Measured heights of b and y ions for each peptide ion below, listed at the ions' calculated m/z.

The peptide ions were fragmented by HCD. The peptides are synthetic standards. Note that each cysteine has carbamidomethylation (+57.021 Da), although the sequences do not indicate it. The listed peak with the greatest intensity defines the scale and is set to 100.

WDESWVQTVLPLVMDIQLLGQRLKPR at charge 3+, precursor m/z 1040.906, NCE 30
175.119 3 y1
272.172 5 y2
302.114 17 b2
400.267 1 y3
431.156 15 b3
513.351 1 y4
518.188 14 b4
661.425 29 y11^2
704.267 8 b5
718.938 1 y12^2
784.459 4 y13^2
803.336 6 b6
833.993 3 y14^2
890.535 1 y15^2
931.394 1 b7
939.061 60 y16^2
995.603 54 y17^2
1045.138 37 y18^2
1095.661 62 y19^2
1159.691 100 y20^2
1209.225 65 y21^2
1302.265 17 y22^2
1321.843 6 y11
1345.781 13 y23^2
1410.302 3 y24^2
1467.815 4 y25^2

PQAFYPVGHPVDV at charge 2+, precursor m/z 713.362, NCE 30
226.119 100 b2
297.156 72 b3
429.234 52 y4
444.224 40 b4
499.248 17 b9^2
547.775 6 b10^2
566.293 9 y5
597.309 11 b11^2
607.287 23 b5
623.315 17 y6
654.822 13 b12^2
819.436 85 y8
982.499 38 y9
997.489 25 b9
1129.568 31 y10
1200.605 44 y11

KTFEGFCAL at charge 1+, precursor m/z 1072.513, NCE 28
363.170 19 y3
377.218 5 b3
506.261 46 b4
510.238 4 y4
563.282 23 b5
567.260 3 y5
696.302 17 y6
710.351 93 b6
843.371 27 y7
870.381 65 b7
941.419 100 b8
944.418 11 y8

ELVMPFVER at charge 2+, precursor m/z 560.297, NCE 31
175.119 6 y1
243.134 32 b2
304.162 2 y2
342.202 18 b3
389.699 6 y6^2
403.230 3 y3
473.243 1 b4
550.298 6 y4
647.351 100 y5
778.392 36 y6
877.460 30 y7

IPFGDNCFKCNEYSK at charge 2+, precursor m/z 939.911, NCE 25
211.144 5 b2
234.145 6 y2
397.208 7 y3
530.261 6 b5
640.294 2 y5
644.304 1 b6
675.284 4 y10^2
761.308 9 y12^2
800.324 8 y6
804.334 2 b7
823.342 5 b13^2
834.843 17 y13^2
866.858 6 b14^2
883.369 100 y14^2
928.419 4 y7
951.403 4 b8
1075.488 5 y8
1079.498 4 b9
1235.518 2 y9
1349.561 7 y10
1482.614 5 b12
1521.610 5 y12
1645.677 2 b13
1668.678 7 y13

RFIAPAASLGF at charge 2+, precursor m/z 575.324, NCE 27
166.086 30 y1
223.108 46 y2
293.179 5 b5^2
328.698 6 b6^2
336.192 10 y3
364.216 15 b7^2
407.732 24 b8^2
417.261 5 b3
423.224 5 y4
464.274 3 b9^2
488.298 26 b4
492.785 13 b10^2
494.261 2 y5
656.388 21 b6
662.351 9 y7
727.425 43 b7
733.388 2 y8
814.457 100 b8
927.541 51 b9
984.562 31 b10

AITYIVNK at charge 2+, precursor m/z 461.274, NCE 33
147.113 39 y1
185.128 55 b2
261.156 99 y2
286.176 10 b3
360.224 79 y3
473.308 58 y4
636.372 37 y5
737.419 100 y6
850.503 2 y7

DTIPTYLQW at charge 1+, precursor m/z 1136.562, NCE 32
205.097 8 y1
217.082 23 b2
330.166 35 b3
333.156 73 y2
446.240 18 y3
528.266 6 b5
609.303 13 y4
691.330 37 b6
804.414 8 b7
807.404 100 y6
920.488 5 y7

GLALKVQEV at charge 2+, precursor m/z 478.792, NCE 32
118.086 36 y1
171.113 100 b2
242.150 54 b3
247.129 7 y2
355.234 11 b4
375.187 13 y3
420.253 1 b8^2
474.256 8 y4
483.329 3 b5
582.397 14 b6
602.351 47 y5
710.456 12 b7
715.435 33 y6
786.472 57 y7
839.499 9 b8

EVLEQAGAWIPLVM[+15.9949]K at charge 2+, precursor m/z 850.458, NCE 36
147.113 5 y1
229.118 44 b2
294.148 39 y2
342.202 11 b3
393.217 22 y3
471.245 6 b4
506.301 5 y4
603.353 100 y5
670.341 2 b6
716.438 8 y6
727.362 1 b7
798.399 2 b8
902.517 3 y7
973.554 1 y8
1030.575 4 y9
1101.613 2 y10

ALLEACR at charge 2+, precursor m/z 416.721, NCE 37
175.119 33 y1
185.128 35 b2
335.150 9 y2
406.187 70 y3
535.229 86 y4
648.313 100 y5
761.397 4 y6